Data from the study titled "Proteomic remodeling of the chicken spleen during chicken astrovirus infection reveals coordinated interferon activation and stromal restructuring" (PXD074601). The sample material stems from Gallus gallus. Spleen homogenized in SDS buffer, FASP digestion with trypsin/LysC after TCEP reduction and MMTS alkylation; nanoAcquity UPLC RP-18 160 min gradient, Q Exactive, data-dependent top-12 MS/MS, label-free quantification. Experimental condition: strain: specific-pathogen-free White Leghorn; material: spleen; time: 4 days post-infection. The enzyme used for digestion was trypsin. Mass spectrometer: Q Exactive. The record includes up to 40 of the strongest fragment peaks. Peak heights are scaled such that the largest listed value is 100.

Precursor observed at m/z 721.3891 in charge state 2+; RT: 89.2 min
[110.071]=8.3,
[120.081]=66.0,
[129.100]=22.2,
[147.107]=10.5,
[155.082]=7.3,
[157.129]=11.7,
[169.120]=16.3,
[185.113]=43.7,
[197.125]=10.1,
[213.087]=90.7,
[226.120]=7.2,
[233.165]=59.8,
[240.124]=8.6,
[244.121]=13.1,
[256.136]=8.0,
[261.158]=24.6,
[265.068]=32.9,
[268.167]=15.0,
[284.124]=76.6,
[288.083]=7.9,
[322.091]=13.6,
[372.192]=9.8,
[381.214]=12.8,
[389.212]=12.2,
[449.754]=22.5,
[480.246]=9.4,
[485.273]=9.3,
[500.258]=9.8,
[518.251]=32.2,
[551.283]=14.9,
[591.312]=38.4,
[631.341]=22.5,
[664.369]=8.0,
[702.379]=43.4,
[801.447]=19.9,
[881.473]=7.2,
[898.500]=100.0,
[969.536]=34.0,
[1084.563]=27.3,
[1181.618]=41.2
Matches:
1. LFPDAPVAIEQNK: high, 99%
Formula: C66H104N16O20 | Precursor mass error: +1.6 ppm | Matched intensity: 72% | Backbone bonds with an ion: 9 of 12 | Protein: Interleukin enhancer binding factor 3-like protein (ILF3, I3VQH4) | Position in protein: 593-605 | Organism: Gallus gallus | Precursor neutral mass: 1440.764 Da | Stretches of unproven order: L1-F2, I9-E10, N12-K13
Ion assignments: y8 at 898.500, internal-PD at 213.087, internal-PDA at 284.124, imm F at 120.081, a2 at 233.165, y6 at 702.379, b11 at 1181.618, y11²⁺ at 591.312, y9 at 969.536, y10 at 1084.563, b2 at 261.158, y8²⁺ at 449.754, y5 at 631.341, y7 at 801.447, internal-APV at 268.167, internal-PDAPVA at 551.283, y3 at 389.212, y3-NH3 at 372.192, internal-PDAPV at 480.246, y9²⁺ at 485.273, y8-NH3 at 881.473